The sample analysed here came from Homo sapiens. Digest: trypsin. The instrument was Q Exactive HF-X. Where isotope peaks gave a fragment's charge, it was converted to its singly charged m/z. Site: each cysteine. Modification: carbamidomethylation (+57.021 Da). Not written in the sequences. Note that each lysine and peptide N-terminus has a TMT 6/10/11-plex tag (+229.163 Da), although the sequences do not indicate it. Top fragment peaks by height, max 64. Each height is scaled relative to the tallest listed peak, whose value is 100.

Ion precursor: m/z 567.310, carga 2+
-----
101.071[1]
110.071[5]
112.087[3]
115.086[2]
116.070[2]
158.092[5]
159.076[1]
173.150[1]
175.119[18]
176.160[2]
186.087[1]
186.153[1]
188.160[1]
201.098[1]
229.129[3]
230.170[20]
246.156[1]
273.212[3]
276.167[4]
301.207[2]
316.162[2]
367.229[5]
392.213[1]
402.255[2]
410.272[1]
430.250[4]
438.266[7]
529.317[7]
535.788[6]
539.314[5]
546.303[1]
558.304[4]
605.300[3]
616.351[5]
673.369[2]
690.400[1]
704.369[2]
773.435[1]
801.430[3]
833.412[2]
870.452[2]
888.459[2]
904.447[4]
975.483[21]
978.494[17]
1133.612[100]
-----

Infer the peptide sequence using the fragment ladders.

Precursor (2+) at m/z 567.310: neutral mass 1132.605 Da.

The y series is read from the C-terminus and starts from water plus a proton (19.018):
y1 175.119: +156.101 = R
y2 246.156: +71.037 = A
y(n) 605.300: +359.144 = a gap (residues unknown)
y(n) 704.369: +99.069 = V
y(n) 833.412: +129.043 = tentatively E
Mass difference, last y ion to MH+: 300.20 = A with the terminal +229.16

b series, N-terminal end first, starting from the mass of a proton (1.007):
b1 301.207: +300.200 = A with the terminal +229.16
b2 430.250: +129.043 = tentatively E
b3 529.317: +99.067 = V
b4 616.351: +87.034 = S
b5 673.369: +57.018 = G
b6 801.430: +128.061 = Q
b7 888.459: +87.029 = S
Final b -> MH+ less water: 227.14 = maybe A + R, or L/I + N, or Q + V; order not shown

Combined: A[129.043]VSGQSAR. These steps give only the mass of each gap.

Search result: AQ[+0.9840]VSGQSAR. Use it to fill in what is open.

Q[+0.9840] weighs 129.043, for the gap of 129.043.
The whole peptide comes to 1132.604 Da, against 1132.605 measured.

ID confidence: confident, 99%
Explained peaks: Q immonium = 101.071, R-NH3 immonium = 112.087, y1-NH3+ = 158.092, y1+ = 175.119, y2-NH3+ = 229.129, tag ion = 230.170, y2+ = 246.156, a1+ = 273.212, b1+ = 301.207, y3-NH3+ = 316.162, a2+ = 402.255, b2+ = 430.250, b3+ = 529.317, prec-H2O++ = 558.304, y6+ = 605.300, b4+ = 616.351, b5+ = 673.369, y7+ = 704.369, a6+ = 773.435, b6+ = 801.430, y8+ = 833.412, b7-H2O+ = 870.452, b7+ = 888.459, prec+ = 1133.612